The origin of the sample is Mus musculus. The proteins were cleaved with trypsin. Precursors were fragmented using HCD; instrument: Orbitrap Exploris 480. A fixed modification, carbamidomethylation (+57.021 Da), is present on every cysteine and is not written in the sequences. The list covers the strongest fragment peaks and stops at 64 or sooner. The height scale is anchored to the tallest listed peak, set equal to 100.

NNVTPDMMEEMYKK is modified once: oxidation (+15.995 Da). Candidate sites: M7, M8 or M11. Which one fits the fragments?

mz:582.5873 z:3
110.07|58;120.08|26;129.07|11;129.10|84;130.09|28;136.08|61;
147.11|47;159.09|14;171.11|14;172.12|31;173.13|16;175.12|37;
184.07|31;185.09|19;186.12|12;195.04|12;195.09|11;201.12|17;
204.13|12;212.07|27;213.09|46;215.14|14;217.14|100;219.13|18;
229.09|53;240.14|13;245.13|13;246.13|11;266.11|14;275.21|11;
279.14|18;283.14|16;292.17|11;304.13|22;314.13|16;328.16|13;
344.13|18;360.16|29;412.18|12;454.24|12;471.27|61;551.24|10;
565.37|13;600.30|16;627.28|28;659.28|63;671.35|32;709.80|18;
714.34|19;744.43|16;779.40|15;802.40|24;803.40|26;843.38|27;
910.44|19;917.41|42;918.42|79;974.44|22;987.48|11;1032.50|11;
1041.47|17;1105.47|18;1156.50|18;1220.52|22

Ion evidence (y(5) at 714.34 and y(6) at 843.38) fits M11, not M8. When tested against y(5) at 714.34, y(6) at 843.38 and y(7) at 974.44, the placement at M11 holds and the placement at M7 does not. With the modification at M11, the peptide reads NNVTPDMMEEM[Oxidation]YKK.

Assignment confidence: 99%
Annotated peaks: [(129.10, "y(1)-H2O"), (130.09, "y(1)-NH3"), (136.08, "imm(Y)"), (147.11, "y(1)"), (212.07, "b(2)-NH3"), (229.09, "b(2)"), (275.21, "y(2)"), (314.13, "int(TPD)"), (328.16, "b(3)"), (344.13, "int(PDM)"), (412.18, "b(4)-NH3"), (627.28, "y(10)-CH4SO 2+"), (659.28, "y(10) 2+"), (709.80, "y(11) 2+"), (714.34, "y(5)"), (843.38, "y(6)"), (974.44, "y(7)"), (1105.47, "y(8)"), (1156.50, "y(9)-CH4SO")]